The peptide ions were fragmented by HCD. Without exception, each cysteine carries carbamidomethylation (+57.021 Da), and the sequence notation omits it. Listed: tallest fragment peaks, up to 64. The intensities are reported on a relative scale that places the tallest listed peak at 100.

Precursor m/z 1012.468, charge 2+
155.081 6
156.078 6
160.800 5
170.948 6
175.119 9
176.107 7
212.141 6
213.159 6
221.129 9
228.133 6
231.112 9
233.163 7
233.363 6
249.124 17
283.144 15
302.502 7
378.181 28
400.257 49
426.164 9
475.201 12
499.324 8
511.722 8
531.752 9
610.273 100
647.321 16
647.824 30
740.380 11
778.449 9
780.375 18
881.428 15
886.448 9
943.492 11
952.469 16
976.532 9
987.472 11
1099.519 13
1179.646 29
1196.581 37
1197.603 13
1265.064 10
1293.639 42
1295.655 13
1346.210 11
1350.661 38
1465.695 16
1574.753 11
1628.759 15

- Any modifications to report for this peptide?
  No, there is none to report.

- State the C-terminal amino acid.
  H, histidine.

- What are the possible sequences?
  {"FTFYDGPPFATGLPHYGH": "firm"}

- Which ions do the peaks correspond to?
  155.081: internal-GP, 156.078: y1, 221.129: a2, 231.112: b2-H2O, 249.124: b2, 378.181: b3-H2O, 426.164: internal-FYD, 610.273: y5, 647.321: y12++, 780.375: y7, 881.428: y8, 952.469: y9, 1099.519: y10, 1196.581: y11, 1293.639: y12, 1350.661: y13, 1465.695: y14, 1628.759: y15

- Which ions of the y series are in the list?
  y1, y5, y7, y8, y9, y10, y11, y12, y13, y14 and y15.